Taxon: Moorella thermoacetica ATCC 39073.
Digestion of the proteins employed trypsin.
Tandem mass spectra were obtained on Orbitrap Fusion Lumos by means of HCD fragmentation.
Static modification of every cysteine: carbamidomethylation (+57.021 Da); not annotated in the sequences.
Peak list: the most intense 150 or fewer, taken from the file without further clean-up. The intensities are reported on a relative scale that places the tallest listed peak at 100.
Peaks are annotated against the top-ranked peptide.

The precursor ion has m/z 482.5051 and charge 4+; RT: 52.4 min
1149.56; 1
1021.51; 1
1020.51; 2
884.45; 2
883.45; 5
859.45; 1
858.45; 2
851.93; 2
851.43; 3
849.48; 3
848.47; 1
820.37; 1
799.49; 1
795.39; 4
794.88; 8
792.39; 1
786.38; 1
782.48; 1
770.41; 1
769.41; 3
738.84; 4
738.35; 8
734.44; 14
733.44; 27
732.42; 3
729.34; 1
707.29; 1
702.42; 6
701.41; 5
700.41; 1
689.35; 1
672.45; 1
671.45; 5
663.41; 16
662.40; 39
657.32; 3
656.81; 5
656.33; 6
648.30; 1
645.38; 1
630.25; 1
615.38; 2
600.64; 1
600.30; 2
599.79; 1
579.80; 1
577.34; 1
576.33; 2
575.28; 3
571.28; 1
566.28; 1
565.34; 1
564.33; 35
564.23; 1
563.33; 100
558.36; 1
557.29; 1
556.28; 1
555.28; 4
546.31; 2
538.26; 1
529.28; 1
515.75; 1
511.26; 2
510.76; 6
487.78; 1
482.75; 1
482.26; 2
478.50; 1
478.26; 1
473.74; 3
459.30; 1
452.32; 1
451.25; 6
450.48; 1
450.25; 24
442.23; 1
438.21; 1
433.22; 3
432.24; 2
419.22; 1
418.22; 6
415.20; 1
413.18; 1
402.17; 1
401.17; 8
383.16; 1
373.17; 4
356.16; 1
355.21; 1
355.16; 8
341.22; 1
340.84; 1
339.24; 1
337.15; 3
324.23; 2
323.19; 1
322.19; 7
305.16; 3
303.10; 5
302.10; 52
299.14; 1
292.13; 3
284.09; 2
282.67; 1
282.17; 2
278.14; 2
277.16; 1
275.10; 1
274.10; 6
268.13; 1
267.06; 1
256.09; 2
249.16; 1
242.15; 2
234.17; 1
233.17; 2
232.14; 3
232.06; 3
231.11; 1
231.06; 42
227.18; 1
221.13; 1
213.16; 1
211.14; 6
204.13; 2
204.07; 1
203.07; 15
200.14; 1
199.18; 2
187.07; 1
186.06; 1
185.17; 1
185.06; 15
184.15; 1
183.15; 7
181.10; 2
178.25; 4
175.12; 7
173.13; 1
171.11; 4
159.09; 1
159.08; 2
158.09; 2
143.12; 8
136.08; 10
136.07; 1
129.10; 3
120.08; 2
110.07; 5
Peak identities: 175.12: y1 +R, 232.14: y2 +G, 418.22: y3 +W, 555.28: y4 +H, 278.14: y4^2, 656.33: y5 +T, 769.41: y6 +I, 883.45: y7 +N, 442.23: y7^2, 1020.51: y8 +H, 510.76: y8^2, 340.84: y8^3, 1149.56: y9 +E, 575.28: y9^2, 656.81: y10^2 +Y, 438.21: y10^3, 738.35: y11^2 +Y, 794.88: y12^2 +L, 851.43: y13^2 +L, 600.30: y14^3 +P, 450.48: y14^4, 339.24: b3 +KPL, 452.32: b4 +L, 615.38: b5 +Y, 579.80: b9^2, 158.09: y1-NH3, 566.28: y9-H2O^2, 648.30: y10-NH3^2, 729.34: y11-H2O^2, 786.38: y12-NH3^2, 571.28: b9-NH3^2, 110.07: imm H, 136.08: imm Y, 159.09: imm W, 419.22: y3 isotope, 511.26: y8^2 isotope, 556.28: y4 isotope, 600.64: y14^3 isotope, 657.32: y10^2 isotope, 738.84: y11^2 isotope, 770.41: y6 isotope, 795.39: y12^2 isotope, 851.93: y13^2 isotope, 884.45: y7 isotope, 1021.51: y8 isotope
Candidates, best first:
#1 KPLLYYEHNITHWGR [99%]
Modified residues: none; Chemical formula: C91H131N25O22; Intensity explained: 18%; Bond coverage: 14 of 14; Organism: Moorella thermoacetica; Order not shown by the fragments: none
Likely interfering peptide: DDAVIQFR, 2+, precursor 482.25. Ions: 231.06: b2, 302.10: b3, 322.19: y2, 401.17: b4, 450.25: y3, 563.33: y4, 662.40: y5, 733.44: y6, 848.47: y7